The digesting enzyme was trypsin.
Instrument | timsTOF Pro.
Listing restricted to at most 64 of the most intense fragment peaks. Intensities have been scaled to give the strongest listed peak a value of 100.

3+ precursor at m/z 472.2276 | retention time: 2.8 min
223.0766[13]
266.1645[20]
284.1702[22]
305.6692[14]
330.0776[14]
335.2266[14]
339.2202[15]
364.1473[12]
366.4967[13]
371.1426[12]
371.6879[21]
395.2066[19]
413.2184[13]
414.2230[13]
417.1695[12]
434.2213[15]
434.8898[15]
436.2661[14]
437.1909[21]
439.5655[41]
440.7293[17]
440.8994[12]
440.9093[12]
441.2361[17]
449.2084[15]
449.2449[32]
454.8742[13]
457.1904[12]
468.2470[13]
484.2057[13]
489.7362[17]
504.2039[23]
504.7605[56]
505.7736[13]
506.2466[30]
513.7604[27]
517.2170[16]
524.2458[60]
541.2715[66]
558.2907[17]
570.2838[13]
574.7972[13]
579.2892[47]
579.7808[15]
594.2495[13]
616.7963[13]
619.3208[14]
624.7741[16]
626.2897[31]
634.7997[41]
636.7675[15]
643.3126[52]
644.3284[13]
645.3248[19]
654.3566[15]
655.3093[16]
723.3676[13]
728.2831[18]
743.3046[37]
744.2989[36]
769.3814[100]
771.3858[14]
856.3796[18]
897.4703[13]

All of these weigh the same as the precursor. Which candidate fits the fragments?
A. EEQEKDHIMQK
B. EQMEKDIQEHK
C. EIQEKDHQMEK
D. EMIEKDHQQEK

B (EQMEKDIQEHK). Matched b and y ions per candidate: 2 for A, 10 for B, 1 for C and 1 for D.

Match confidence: 99%
Identified fragments: 284.1702 (y2), 413.2184 (y3), 541.2715 (y4), 654.3566 (y5), 769.3814 (y6), 897.4703 (y7), 449.2449 (y7(2+)), 513.7604 (y8(2+)), 579.2892 (y9(2+)), 643.3126 (y10(2+)), 395.2066 (y3-H2O), 524.2458 (y4-NH3), 440.7293 (y7-NH3(2+)), 504.7605 (y8-H2O(2+)), 570.2838 (y9-H2O(2+)), 634.7997 (y10-NH3(2+)), 371.1426 (b3-H2O), 743.3046 (b6-H2O), 744.2989 (b6-NH3), 856.3796 (b7-H2O)